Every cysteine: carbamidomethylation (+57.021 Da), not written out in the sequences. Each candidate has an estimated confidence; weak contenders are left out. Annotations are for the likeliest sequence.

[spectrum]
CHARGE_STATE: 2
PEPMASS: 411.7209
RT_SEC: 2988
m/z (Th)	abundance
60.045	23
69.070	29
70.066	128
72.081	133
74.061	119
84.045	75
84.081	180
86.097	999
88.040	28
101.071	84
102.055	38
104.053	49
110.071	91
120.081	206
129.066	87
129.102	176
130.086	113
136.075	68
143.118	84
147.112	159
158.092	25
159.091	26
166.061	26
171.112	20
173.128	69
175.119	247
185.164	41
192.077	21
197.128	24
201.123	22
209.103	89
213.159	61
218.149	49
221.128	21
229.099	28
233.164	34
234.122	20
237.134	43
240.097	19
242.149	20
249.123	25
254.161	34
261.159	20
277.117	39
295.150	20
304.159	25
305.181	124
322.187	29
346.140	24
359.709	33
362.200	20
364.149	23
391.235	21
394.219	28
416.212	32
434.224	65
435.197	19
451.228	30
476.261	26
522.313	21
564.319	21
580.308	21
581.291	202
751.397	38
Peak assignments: 86.097 L/I immonium; 120.081 F immonium; 581.291 y5; 84.081 K-17 immonium; 129.102 y1-18; 147.112 y1; 305.181 y3; 130.086 y1-17; 209.103 y4-17^2+; 129.066 b2; 143.118 internal-GI-28; 101.071 a2; 434.224 y4; 218.149 y2; 277.117 internal-FQ[+0.9840]; 751.397 y7; 233.164 internal-IF-28; 416.212 y4-18; 249.123 internal-FQ[+0.9840]-28; 346.140 internal-FQ[+0.9840]S-18; 364.149 internal-FQ[+0.9840]S; 60.045 S immonium; 201.123 y2-17; 242.149 b3; 171.112 internal-GI; 261.159 internal-IF
Best candidate: AGIFQ[+0.9840]SAK, probability 98%
Modified residues: deamidation on Q5 | Formula: C37H59N9O12 | Cleavages seen: 7 of 7 | Protein match: Cytochrome c oxidase subunit 6C (Cox6c, Q9CPQ1) | Protein positions: 69-76 | Species: Mus musculus

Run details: Sample species: Mus musculus. Experimental condition: genotype: wild type. Protease for the digest: trypsin. Fragmentation: HCD; instrument: Q Exactive Plus.